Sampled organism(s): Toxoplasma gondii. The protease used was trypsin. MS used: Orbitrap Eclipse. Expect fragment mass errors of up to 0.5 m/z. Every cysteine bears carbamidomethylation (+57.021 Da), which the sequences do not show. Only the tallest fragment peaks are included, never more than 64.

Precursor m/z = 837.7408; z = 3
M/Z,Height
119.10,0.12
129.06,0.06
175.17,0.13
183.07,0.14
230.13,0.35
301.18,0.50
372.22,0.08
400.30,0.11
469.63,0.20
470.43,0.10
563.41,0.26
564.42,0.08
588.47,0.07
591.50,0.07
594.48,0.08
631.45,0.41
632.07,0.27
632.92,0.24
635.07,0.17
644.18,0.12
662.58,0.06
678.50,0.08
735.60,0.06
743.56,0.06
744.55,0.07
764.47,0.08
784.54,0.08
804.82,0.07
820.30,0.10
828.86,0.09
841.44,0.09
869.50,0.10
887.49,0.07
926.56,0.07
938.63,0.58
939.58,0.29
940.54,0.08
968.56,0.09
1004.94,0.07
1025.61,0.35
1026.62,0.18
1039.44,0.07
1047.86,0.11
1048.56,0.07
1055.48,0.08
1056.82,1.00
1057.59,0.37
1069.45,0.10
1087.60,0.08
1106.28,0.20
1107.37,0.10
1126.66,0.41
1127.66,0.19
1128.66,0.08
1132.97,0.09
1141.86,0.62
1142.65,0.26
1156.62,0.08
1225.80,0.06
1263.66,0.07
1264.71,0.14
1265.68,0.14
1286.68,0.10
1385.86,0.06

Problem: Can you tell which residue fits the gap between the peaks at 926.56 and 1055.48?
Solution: For a gap of 128.92, the match is glutamate (E), with residue mass 129.04.

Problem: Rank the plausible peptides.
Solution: TQAVPTRGDESGSVTSPYDQLFR (99%)

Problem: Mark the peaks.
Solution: 175.17 [y_1]; 230.13 [b_2]; 301.18 [b_3]; 400.30 [b_4]; 563.41 [y_4]; 564.42 [y_4 isotope]; 591.50 [b_12-H2O++]; 635.07 [b_13-H2O++]; 644.18 [b_13++]; 678.50 [y_5]; 784.54 [y_14-H2O++]; 841.44 [y_6]; 926.56 [b_9]; 938.63 [y_7]; 939.58 [y_7 isotope]; 1025.61 [y_8]; 1026.62 [y_8 isotope]; 1055.48 [b_10]; 1056.82 [y_19++]; 1106.28 [y_20++]; 1126.66 [y_9]; 1127.66 [y_9 isotope]; 1141.86 [y_21++]; 1225.80 [y_10]; 1286.68 [b_13]; 1385.86 [b_14]

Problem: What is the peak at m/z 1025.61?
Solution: The ion y_8 gives the peak at m/z 1025.61; it corresponds to the last 8 residues (SPYDQLFR), charge 1+.

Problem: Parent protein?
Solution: Omega secalin, putative (TGME49_231960, S8EZU9), residues 1276 to 1298.